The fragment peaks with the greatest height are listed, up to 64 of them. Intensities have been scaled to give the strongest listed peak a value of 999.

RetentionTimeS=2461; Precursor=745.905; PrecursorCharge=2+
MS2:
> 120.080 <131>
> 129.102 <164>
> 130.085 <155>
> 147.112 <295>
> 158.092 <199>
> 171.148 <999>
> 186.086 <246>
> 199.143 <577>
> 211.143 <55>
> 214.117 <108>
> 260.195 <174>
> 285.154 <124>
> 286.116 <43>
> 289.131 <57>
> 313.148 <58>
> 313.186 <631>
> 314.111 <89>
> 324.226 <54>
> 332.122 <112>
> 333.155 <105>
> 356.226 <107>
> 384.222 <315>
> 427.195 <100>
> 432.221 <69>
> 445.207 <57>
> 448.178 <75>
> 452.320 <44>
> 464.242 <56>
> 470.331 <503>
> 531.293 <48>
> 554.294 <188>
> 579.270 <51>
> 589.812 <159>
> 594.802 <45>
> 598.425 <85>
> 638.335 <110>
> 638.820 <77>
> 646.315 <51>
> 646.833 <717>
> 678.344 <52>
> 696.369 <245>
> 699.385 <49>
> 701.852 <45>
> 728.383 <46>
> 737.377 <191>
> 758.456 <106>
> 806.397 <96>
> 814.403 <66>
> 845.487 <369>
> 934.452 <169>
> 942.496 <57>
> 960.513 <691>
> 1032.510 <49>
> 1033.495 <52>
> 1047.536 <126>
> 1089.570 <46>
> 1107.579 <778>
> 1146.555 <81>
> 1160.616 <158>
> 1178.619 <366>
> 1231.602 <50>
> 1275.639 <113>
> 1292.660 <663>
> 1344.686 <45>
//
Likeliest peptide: VVNAFDSC(cam)KPLLK 0.99
Modifications: carbamidomethylation on C8
Chemical formula: C67H111N17O19S
Monoisotopic mass: 1489.7963 Da
Intensity explained: 85%
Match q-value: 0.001
Fragment ions: [(147.11, "y1"), (260.20, "y2"), (470.33, "y4"), (598.43, "y5"), (758.46, "y6"), (845.49, "y7"), (960.51, "y8"), (1107.58, "y9"), (554.29, "y9++"), (1178.62, "y10"), (589.81, "y10++"), (1292.66, "y11"), (646.83, "y11++"), (696.37, "y12++"), (199.14, "b2"), (313.19, "b3"), (384.22, "b4"), (531.29, "b5"), (646.32, "b6"), (1231.60, "b11"), (1344.69, "b12"), (129.10, "y1-H2O"), (130.09, "y1-NH3"), (452.32, "y4-H2O"), (942.50, "y8-H2O"), (1089.57, "y9-H2O"), (1160.62, "y10-H2O"), (1275.64, "y11-NH3"), (171.15, "a2"), (356.23, "a4"), (158.09, "internal NA-CO"), (186.09, "internal NA"), (211.14, "internal PL"), (214.12, "internal VN"), (285.15, "internal VNA"), (289.13, "internal C(cam)K"), (324.23, "internal PLL"), (333.16, "internal NAF"), (432.22, "internal VNAF"), (448.18, "internal NAFD"), (120.08, "F immonium")]

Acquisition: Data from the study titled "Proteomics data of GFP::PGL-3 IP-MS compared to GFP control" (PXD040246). The biological material was derived from Caenorhabditis elegans. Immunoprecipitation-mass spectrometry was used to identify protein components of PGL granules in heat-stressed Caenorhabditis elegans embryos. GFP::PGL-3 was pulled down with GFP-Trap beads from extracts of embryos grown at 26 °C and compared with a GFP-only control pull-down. Proteolysis: trypsin. MS2 spectra: HCD, acquired on Orbitrap Exploris 480.